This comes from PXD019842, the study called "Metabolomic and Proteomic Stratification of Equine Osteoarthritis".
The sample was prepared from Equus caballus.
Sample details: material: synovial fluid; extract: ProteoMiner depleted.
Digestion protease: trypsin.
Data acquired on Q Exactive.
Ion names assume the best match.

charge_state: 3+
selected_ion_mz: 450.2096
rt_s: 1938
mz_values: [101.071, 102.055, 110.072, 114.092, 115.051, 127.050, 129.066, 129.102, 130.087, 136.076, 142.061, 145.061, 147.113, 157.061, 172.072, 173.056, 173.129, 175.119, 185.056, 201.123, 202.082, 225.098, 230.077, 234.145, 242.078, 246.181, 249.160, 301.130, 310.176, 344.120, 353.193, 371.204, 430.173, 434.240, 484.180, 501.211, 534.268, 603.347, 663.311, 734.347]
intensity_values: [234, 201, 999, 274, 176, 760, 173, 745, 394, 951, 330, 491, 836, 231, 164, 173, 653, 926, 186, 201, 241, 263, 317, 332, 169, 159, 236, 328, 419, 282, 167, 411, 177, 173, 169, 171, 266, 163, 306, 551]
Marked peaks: 101.071: int. GA-CO, 102.055: E immonium, 110.072: H immonium, 115.051: int. GG, 129.066: int. GA, 129.102: y1-H2O, 130.087: y1-NH3, 136.076: Y immonium, 145.061: a1, 147.113: y1, 172.072: int. GGG, 173.056: b1, 173.129: int. SL-CO, 201.123: int. SL, 202.082: a2, 225.098: int. HS, 230.077: b2, 234.145: y2, 301.130: int. YH, 344.120: b4, 353.193: y3-H2O, 371.204: y3, 430.173: int. EYH, 484.180: b6-H2O, 501.211: int. AEYH, 534.268: y4, 663.311: y5, 734.347: y6
Suggested sequence: [Carbamidomethyl]-DGGGASLAEYHSK
Certainty: medium, 70%